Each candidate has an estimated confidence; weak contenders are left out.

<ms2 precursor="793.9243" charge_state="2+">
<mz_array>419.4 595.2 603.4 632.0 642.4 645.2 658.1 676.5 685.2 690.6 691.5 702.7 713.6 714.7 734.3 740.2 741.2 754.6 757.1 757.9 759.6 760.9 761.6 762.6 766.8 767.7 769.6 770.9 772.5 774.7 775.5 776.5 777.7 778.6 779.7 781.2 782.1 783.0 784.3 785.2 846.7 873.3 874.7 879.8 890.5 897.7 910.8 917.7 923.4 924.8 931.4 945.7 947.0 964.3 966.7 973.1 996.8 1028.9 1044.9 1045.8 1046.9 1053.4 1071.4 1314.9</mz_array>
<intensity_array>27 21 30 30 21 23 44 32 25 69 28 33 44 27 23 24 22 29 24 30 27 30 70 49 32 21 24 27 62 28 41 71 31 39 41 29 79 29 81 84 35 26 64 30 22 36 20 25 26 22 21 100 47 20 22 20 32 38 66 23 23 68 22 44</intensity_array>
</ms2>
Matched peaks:
419.4,y5+
603.4,y7+
690.6,y8+
761.6,y9+
874.7,y10+
945.7,y11+
1044.9,y12+
642.4,b7+
713.6,b8+
897.7,b10+
966.7,b11-H2O+
785.2,parent-H2O++
691.5,y8+ 13C
1045.8,y12+ 13C
Best match: VGEEGAVALASAIAGGSK
Assignment confidence: 90%
Modifications: none
Molecular formula: C67H115N19O25
Calculated monoisotopic mass: 1585.8312 Da
Neutral mass: 1585.834 Da
Order not fixed by the main ion series: V1-A6, A12-I13, A14-K18

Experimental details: Sampled organism(s): Selaginella moellendorffii. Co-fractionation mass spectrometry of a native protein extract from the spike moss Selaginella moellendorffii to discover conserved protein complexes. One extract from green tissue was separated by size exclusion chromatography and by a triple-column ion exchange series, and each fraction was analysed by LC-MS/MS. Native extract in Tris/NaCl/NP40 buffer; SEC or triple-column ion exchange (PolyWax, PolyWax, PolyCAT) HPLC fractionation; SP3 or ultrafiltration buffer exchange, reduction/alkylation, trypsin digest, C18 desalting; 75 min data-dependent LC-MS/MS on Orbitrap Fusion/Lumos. The proteins were cleaved with trypsin. Acquisition instrument: Orbitrap Fusion Lumos. Fragment m/z values are accurate only to about 0.5.